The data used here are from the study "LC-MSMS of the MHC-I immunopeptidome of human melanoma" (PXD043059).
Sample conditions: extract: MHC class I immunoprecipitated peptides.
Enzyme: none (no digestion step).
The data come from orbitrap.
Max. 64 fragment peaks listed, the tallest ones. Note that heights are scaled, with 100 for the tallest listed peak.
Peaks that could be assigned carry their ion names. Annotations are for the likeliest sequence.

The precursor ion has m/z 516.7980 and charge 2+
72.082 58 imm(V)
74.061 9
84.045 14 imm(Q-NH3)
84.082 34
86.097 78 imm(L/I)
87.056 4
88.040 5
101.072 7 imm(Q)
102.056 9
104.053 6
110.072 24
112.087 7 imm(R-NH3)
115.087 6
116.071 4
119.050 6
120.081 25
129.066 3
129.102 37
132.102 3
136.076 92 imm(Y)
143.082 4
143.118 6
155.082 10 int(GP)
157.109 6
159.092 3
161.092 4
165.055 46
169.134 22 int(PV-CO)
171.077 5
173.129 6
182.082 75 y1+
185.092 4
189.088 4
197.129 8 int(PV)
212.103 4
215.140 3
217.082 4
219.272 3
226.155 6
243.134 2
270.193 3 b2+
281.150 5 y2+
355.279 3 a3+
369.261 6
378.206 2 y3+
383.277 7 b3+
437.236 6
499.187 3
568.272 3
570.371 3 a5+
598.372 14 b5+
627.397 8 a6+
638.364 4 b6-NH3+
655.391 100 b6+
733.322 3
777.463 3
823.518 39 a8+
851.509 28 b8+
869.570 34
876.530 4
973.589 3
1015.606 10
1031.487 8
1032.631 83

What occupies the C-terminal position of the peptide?
Tyrosine, Y.

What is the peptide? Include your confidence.
RILSQGPVY 0.99

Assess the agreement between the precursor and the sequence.
Theoretical m/z = 516.7955, thus error = +4.9 ppm.

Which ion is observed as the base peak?
m/z 655.391 is b6+: the first 6 residues (RILSQG), charge 1+.